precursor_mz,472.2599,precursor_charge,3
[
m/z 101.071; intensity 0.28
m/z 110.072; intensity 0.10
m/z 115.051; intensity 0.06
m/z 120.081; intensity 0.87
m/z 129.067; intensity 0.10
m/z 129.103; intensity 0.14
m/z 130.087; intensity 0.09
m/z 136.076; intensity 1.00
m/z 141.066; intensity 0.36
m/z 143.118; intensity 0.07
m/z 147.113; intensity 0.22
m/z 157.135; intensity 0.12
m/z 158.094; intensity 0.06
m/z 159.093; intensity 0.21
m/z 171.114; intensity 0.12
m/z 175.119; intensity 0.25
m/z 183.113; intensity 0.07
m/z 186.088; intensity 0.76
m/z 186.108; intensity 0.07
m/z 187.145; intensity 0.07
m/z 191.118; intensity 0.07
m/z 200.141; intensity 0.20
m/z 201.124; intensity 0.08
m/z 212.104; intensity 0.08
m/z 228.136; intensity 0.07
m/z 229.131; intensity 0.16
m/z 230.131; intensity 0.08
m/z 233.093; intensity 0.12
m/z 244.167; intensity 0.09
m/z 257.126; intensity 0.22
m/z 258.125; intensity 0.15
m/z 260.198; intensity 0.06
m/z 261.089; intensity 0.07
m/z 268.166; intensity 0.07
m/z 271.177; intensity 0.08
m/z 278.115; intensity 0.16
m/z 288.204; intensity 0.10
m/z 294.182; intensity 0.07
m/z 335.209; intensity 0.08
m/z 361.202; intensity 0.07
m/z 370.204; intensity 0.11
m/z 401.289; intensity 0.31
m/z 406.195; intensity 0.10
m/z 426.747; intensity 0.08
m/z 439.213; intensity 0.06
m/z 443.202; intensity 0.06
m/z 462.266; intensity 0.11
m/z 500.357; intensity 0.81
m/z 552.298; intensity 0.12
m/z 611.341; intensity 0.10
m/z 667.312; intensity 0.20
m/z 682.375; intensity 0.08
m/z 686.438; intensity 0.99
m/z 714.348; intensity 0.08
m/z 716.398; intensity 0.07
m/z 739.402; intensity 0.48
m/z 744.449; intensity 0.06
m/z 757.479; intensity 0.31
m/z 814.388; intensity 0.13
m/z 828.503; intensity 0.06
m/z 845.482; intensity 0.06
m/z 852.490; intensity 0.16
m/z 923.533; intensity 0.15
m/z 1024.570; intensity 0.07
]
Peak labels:
y1 175.119
y2 361.202
y4 611.341
y5 682.375
y6 739.402
y6^2 370.204
y7 852.490
y7^2 426.747
y8 923.533
y8^2 462.266
y9 1024.570
b2 278.115
y1-NH3 158.094
y3-NH3^2 229.131
b2-NH3 261.089
immonium H 110.072
immonium Y 136.076
immonium W 159.093
Top candidate: YNLTAIGAHIWR
Probability: 0.99
Formula: C66H99N19O16; Calculated mass: 1413.7517 Da; Explained intensity: 29%; Bonds covered: 9 of 11; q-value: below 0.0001; Protein match: Large ribosomal subunit protein mL38 (MRPL35, Q06678); Protein positions: 329-340

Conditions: organism=Saccharomyces cerevisiae. Experimental condition: material: mitochondria; genotype: wild type; method: Orbitrap Exploris 480, DDA positive mode. Enzymatic digestion was performed using trypsin. Method used for fragmentation: HCD.